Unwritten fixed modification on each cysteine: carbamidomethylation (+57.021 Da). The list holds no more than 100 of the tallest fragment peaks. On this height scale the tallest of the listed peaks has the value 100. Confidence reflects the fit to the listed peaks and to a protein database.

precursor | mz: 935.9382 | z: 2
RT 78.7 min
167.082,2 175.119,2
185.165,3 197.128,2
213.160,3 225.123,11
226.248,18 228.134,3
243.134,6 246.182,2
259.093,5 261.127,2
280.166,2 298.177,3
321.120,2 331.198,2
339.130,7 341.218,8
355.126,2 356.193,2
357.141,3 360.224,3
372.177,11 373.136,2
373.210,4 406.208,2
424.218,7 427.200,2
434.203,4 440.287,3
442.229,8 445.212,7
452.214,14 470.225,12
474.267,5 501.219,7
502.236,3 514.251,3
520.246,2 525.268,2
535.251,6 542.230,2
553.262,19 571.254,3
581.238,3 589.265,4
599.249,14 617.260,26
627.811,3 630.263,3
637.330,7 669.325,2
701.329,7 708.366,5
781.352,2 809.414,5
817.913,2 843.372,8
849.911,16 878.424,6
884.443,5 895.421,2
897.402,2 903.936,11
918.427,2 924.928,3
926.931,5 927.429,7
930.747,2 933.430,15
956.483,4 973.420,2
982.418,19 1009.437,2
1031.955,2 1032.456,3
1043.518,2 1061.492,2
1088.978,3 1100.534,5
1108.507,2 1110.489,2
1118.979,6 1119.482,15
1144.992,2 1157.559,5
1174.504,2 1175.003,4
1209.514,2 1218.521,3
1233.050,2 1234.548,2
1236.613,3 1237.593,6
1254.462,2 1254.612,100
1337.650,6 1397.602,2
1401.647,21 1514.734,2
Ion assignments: y2 +VK = 246.18 | y3 +N = 360.22 | y4 +N = 474.27 | y5 +Y = 637.33 | y6 +A = 708.37 | y7 +T = 809.41 | y8 +F = 956.48 | y9 +S = 1043.52 | y10 +G = 1100.53 | y11 +G = 1157.56 | y12 +P = 1254.61 | y12^2 = 627.81 | y13 +M(ox) = 1401.65 | y13^2 = 701.33 | y14 +L = 1514.73 | y16^2 +PS = 849.91 | y17^2 +G = 878.42 | b4 = 357.14 | b5 +L = 470.23 | b6 +M(ox) = 617.26 | b13 = 1234.55 | b14 +Y = 1397.60 | y12-H2O = 1236.61 | y12-NH3 = 1237.59 | y13-CH4SO = 1337.65 | y13-CH4SO^2 = 669.33 | y16-CH4SO^2 = 817.91 | b4-H2O = 339.13 | b5-H2O = 452.21 | b6-CH4SO = 553.26 | b6-H2O = 599.25 | a5 = 442.23 | a6 = 589.27 | parent-CH4SO^2 = 903.94 | parent-H2O^2 = 926.93 | parent-NH3^2 = 927.43 | internal LM(ox) = 261.13 | internal PSL-H2O = 280.17 | internal PSL = 298.18 | internal PSLM(ox) = 445.21
Best candidate: N(deam)GPSLM(ox)PGGSFTAYNNVK
How sure: 0.99
Could also be: none
Modified residues: deamidation on N1 and oxidation on M6
Calculated monoisotopic mass: 1869.8567 Da
Error: +2.7 ppm
Share of listed intensity explained: 59%
Bond coverage: 15 of 17

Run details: The sample was sourced from Arabidopsis thaliana. The study tracks how the Arabidopsis phosphoproteome responds to abscisic acid over time in shoots and roots. Two-week-old wild-type Col-0 seedlings were treated with 50 µM ABA for 0, 15, 30 and 90 min, with three independent biological replicates per condition. Sample details: strain: Col-0; genotype: wild type; material: root; treatment: abscisic acid (ABA); dose: 50 µM; time: 0 min; extract: phosphopeptide enrichment (HAMMOC). Peptides were generated by digestion with trypsin. The fragmentation method was HCD, and the measurements were made on Q Exactive.